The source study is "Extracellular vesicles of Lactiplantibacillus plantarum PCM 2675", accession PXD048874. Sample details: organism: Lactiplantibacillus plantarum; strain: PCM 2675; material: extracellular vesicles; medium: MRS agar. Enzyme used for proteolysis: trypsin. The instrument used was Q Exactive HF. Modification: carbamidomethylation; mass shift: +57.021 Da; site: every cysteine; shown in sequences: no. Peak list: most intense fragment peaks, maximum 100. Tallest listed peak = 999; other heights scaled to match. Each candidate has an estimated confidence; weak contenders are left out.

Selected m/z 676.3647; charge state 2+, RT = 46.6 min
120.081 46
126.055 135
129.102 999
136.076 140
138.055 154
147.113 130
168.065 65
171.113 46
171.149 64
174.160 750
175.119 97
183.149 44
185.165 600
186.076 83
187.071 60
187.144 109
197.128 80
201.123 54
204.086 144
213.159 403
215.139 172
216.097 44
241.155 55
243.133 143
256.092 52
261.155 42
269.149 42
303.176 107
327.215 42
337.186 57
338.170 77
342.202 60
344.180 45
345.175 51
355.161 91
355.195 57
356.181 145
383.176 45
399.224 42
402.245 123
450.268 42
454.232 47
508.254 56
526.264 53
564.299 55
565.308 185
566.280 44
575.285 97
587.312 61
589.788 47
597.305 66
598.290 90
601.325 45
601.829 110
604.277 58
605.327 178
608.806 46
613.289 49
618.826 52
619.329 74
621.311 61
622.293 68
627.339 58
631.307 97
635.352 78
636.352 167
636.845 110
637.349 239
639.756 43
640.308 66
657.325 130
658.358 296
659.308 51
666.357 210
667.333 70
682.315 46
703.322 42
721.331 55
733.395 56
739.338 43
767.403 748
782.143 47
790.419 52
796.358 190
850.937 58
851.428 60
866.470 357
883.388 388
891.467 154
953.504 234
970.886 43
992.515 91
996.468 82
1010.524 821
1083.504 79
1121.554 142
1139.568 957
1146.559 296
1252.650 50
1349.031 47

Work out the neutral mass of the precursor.
1350.715 Da, calculated as (m/z − 1.00728) × 2.

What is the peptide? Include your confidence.
VLEGSVTTYVQR [99%]

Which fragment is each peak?
imm(Y) 136.076, y1 175.119, a2 185.165, b2 213.159, y2 303.176, b3 342.202, int GSVT 345.175, b4 399.224, y3 402.245, y4 565.308, y5 666.357, y6 767.403, y7 866.470, y8 953.504, y9-H2O 992.515, y9 1010.524, y10-H2O 1121.554, y10 1139.568, y11 1252.650

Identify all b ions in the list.
b2, b3 and b4.